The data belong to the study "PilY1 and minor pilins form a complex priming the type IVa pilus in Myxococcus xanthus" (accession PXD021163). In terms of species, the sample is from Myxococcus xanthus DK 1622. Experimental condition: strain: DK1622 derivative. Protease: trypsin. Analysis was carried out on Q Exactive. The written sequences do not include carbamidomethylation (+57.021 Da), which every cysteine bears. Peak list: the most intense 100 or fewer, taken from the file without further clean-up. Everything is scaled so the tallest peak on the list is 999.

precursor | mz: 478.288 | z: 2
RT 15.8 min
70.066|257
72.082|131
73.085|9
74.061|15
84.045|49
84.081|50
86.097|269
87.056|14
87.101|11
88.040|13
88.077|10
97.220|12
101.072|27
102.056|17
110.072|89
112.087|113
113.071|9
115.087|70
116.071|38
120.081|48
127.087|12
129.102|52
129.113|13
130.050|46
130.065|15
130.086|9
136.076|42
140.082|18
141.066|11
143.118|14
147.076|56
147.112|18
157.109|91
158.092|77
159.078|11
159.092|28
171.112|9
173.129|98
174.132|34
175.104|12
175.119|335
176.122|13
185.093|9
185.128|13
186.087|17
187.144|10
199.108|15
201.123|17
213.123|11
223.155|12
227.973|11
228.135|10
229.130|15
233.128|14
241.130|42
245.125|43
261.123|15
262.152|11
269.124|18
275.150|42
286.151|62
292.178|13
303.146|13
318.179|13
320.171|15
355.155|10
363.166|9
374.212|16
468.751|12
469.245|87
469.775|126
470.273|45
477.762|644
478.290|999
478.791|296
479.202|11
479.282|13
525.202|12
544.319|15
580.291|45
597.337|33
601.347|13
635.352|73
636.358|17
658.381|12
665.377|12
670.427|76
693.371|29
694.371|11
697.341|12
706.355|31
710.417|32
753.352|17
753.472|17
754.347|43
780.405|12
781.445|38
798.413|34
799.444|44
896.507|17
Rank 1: REPLTLAR, fairly high, 95%
Calculated monoisotopic mass: 954.5611 Da | Explained intensity: 53% | Cleavages seen: 4 of 7 | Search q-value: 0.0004 | Observed mass: 954.561 Da
Labelled peaks:
70.07: immonium P
74.06: immonium T
84.05: immonium E-H2O
86.10: immonium L/I
87.10: immonium L/I 13C
102.06: immonium E
112.09: immonium R-NH3
129.11: a1
157.11: y1-H2O
158.09: y1-NH3
175.12: y1
176.12: y1 13C
229.13: y2-NH3
269.12: b2-NH3
286.15: b2
469.78: precursor-NH3++
470.27: precursor-NH3++ 13C
478.29: precursor++
478.79: precursor++ 13C
597.34: b5
670.43: y6
710.42: b6